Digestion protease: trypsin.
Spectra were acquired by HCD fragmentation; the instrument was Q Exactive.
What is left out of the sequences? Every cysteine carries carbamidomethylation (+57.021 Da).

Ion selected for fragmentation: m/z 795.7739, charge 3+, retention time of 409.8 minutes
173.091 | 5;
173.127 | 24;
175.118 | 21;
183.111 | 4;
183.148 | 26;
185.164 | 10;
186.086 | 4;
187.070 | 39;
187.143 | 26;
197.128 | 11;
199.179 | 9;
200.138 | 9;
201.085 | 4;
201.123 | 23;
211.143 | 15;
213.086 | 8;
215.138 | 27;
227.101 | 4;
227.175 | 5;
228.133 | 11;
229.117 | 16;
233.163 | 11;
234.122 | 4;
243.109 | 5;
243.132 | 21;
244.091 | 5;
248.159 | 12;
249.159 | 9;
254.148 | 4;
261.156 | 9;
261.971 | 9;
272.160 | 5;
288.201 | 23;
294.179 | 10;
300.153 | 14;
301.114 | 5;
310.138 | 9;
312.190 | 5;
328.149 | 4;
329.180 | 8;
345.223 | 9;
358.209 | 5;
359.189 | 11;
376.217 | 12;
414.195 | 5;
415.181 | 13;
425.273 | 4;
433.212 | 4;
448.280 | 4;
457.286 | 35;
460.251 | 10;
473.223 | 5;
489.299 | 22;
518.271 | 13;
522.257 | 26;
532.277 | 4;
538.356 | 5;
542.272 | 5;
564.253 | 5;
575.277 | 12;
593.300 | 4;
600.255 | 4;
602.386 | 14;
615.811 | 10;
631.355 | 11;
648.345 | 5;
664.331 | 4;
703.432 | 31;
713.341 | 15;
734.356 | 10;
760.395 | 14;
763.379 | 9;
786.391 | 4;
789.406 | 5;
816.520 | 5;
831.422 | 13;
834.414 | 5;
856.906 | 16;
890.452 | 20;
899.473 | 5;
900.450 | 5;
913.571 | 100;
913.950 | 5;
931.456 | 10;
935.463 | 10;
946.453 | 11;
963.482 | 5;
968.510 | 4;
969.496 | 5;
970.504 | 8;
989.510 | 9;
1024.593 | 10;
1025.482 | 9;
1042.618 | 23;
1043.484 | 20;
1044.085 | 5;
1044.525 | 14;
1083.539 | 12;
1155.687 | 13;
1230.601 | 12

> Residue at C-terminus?
That is lysine (K).

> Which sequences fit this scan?
DALDANIKQNFLEPLTLLQTK - firm

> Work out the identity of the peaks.
913.571: y8, 187.070: b2, 457.286: y8^2, 703.432: y6, 1042.618: y9, 489.299: y4, 713.341: b7, 602.386: y5, 300.153: b3, 518.271: internal KQNF, 1155.687: y10, 415.181: b4, 1230.601: b11, 376.217: y3, 248.159: y2, 1083.539: b10, 359.189: y3-NH3, 1024.593: y9-H2O, 615.811: b11^2, 294.179: internal PLT-H2O, 538.356: internal PLTLL, 969.496: b9, 312.190: internal PLT, 542.272: b10^2, 301.114: internal DAN, 272.160: a3, 414.195: internal LDAN, 816.520: y7, 358.209: y3-H2O, 448.280: y8-H2O^2, 600.255: b6, 425.273: internal PLTL

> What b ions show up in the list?
b2, b3, b4, b6, b7, b9, b10 and b11.